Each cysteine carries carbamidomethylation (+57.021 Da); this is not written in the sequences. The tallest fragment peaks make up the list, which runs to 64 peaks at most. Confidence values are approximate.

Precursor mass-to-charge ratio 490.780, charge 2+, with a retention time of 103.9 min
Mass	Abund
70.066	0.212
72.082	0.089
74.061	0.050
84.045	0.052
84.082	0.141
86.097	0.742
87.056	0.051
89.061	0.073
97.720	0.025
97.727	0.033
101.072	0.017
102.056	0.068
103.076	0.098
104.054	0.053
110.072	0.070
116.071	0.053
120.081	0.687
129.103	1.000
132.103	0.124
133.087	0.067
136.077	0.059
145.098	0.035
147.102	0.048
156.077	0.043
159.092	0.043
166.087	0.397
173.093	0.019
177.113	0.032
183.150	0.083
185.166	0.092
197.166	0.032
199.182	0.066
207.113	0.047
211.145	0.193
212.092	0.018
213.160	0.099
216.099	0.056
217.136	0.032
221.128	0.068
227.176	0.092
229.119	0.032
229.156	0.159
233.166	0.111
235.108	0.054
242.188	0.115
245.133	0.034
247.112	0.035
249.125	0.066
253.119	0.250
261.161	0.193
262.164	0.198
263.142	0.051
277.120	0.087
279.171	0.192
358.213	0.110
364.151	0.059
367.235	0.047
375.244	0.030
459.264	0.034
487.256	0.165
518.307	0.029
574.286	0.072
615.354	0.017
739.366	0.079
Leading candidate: unidentified
Neutral mass: 979.545 Da

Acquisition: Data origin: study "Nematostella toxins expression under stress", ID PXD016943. This one is from Nematostella vectensis. Protein cleavage by trypsin. The measurements used Q Exactive as the mass spectrometer and HCD for fragmentation.